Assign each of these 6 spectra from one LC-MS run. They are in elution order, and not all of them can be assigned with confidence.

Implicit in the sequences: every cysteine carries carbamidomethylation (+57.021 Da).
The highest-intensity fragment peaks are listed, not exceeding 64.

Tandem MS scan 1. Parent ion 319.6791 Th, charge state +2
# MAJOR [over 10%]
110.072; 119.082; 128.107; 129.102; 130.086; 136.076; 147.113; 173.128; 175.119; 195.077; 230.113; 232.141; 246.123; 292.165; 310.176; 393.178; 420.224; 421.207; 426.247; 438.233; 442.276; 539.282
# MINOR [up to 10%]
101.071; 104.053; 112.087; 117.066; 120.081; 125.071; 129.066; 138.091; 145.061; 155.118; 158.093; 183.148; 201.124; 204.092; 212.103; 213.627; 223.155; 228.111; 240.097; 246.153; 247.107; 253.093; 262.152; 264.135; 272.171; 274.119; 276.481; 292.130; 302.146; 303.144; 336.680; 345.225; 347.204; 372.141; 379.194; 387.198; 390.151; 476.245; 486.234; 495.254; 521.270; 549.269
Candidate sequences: no reliable match

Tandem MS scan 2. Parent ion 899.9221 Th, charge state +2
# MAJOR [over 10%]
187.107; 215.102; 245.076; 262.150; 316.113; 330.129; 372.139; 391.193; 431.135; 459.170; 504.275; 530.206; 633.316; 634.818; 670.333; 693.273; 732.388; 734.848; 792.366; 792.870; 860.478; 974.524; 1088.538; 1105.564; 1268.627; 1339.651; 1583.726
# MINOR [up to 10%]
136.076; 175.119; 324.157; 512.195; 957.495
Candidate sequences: unassigned

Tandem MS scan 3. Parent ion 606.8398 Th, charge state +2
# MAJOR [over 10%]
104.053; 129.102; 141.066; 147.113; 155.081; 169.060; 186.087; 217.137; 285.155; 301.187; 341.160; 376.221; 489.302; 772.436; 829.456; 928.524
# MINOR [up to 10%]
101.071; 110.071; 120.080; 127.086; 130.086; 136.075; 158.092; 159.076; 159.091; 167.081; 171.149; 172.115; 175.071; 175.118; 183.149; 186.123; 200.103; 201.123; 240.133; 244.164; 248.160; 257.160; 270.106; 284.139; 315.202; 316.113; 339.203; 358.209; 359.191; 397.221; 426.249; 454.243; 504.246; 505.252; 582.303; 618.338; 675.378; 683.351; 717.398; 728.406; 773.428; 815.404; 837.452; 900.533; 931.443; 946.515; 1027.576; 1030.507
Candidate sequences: no reliable match

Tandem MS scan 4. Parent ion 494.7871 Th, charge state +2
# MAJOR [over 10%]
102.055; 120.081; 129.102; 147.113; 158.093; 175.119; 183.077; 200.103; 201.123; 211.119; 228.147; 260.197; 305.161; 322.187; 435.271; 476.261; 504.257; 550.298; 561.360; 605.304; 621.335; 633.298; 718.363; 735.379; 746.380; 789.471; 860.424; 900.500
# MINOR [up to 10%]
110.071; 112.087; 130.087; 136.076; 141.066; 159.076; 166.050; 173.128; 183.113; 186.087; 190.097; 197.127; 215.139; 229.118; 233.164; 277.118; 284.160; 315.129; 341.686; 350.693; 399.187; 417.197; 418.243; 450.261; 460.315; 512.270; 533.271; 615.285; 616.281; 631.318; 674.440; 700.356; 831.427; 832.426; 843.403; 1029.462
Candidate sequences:
1. AQDLTSLLK	99%
Modifications: none
Explained intensity: 17%
Residues whose order the peaks leave open: A1-Q2, S6-L7
Annotated peaks: y1-H2O 129.102, y1-NH3 130.087, y1 147.113, b2-NH3 183.077, b2 200.103, y2 260.197, b3 315.129, y8-H2O 2+ 450.261, y4 460.315, y5 561.360, y6 674.440, y7 789.471, y8-NH3 900.500
Probably co-isolated: ARFEELNADLFR (3+, m/z 494.26): y1 175.119, b2 228.147, y2 322.187, y3 435.271, b4 504.257, y4 550.298, y5 621.335, b5 633.298, y6 735.379, b6 746.380, b7 860.424

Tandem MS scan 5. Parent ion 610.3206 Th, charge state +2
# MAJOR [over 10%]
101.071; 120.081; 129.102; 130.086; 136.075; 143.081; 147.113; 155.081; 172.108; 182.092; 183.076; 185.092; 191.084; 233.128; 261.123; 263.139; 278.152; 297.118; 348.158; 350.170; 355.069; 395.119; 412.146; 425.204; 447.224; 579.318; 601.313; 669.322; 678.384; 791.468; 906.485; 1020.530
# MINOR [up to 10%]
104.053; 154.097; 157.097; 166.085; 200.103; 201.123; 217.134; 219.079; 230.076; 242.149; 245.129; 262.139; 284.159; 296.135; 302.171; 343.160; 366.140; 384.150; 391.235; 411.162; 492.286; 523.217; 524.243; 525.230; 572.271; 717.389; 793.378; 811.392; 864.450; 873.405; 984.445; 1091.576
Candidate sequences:
1. QANDLVSTLMK	99%
Modifications: none
Explained intensity: 47%
Residues whose order the peaks leave open: N3-D4
Annotated peaks: a1 101.071, imm(M) 104.053, y1-H2O 129.102, y1-NH3 130.086, y1 147.113, a2 172.108, b2-H2O 182.092, b2-NH3 183.076, b2 200.103, internal ND 230.076, internal LM 245.129, y2-NH3 261.123, y2 278.152, internal STL-H2O 284.159, b3-H2O 296.135, b3-NH3 297.118, internal STL 302.171, internal NDL 343.160, y3 391.235, b4-H2O 411.162, b4-NH3 412.146, y4 492.286, b5-H2O 524.243, b5-NH3 525.230, y5 579.318, precursor-H2O 2+ 601.313, y6 678.384, y7 791.468, b8-H2O 811.392, y9 1020.530, y10 1091.576

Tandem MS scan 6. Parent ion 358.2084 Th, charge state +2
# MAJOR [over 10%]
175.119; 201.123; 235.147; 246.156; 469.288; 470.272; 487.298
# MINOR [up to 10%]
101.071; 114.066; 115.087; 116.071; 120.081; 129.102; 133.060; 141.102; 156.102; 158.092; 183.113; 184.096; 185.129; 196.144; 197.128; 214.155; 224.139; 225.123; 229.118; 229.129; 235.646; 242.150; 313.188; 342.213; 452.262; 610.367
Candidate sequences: no reliable match

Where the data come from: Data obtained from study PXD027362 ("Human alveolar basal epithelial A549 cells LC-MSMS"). Organism: Homo sapiens. The study identifies proteins that interact with endogenous vimentin in A549 human alveolar basal epithelial cells. Cell lysates were immunoprecipitated with an anti-vimentin antibody on Protein G beads, and the bound proteins were identified by LC-MS/MS. Proteolysis: trypsin. Note that the data were acquired on Q Exactive HF with HCD fragmentation.